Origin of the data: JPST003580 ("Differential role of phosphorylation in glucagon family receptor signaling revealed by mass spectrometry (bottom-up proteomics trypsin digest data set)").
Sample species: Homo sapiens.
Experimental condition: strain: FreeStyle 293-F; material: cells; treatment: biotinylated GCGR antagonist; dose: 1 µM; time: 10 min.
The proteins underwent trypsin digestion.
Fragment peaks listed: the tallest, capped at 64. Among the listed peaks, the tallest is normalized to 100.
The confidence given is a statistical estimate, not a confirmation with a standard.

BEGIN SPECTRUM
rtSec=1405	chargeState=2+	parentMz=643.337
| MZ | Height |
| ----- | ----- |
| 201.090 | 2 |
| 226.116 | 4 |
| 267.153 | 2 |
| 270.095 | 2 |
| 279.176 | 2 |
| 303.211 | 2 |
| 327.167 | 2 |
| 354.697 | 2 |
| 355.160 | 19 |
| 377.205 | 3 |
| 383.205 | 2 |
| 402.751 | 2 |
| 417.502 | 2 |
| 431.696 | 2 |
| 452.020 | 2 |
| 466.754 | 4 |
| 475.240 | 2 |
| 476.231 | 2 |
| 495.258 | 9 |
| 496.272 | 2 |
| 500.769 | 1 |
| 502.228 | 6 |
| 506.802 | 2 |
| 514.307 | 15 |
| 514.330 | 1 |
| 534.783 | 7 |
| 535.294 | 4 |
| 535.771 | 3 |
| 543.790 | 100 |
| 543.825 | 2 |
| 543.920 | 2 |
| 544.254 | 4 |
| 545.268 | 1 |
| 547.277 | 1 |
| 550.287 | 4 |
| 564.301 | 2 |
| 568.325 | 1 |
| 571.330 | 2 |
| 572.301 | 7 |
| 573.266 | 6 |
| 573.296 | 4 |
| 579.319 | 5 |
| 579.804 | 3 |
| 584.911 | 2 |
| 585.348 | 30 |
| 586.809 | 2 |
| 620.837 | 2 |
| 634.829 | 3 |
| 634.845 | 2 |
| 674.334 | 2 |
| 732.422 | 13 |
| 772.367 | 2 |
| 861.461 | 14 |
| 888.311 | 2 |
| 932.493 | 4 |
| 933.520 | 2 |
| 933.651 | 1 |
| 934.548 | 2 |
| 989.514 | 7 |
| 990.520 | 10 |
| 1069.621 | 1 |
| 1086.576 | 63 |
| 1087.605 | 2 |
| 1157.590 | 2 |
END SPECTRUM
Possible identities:
1. [Carbamidomethyl]-AAPGAEFAPNKR (85%)
Mods: carbamidomethylation on the N-terminus; Molecular formula: C56H88N18O17; Calculated mass: 1284.6575 Da; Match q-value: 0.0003; Protein: Non-POU domain-containing octamer-binding protein (NONO, Q15233); Location: 457-468; Species: Homo sapiens; Neutral mass: 1284.659 Da; Residues whose order the peaks leave open: P9-N10, K11-R12
What each peak is: 303.211: y(2), 355.160: int(PGAE), 466.754: y(8)++, 495.258: y(9)++, 502.228: int(PGAEF), 514.307: y(4), 534.783: y(10)-H2O++, 543.790: y(10)++, 547.277: b(11)-H2O++, 568.325: y(5)-NH3, 573.266: int(PGAEFA), 585.348: y(5), 634.829: parent-NH3++, 732.422: y(6), 772.367: b(8), 861.461: y(7), 932.493: y(8), 989.514: y(9), 1086.576: y(10), 1157.590: y(11)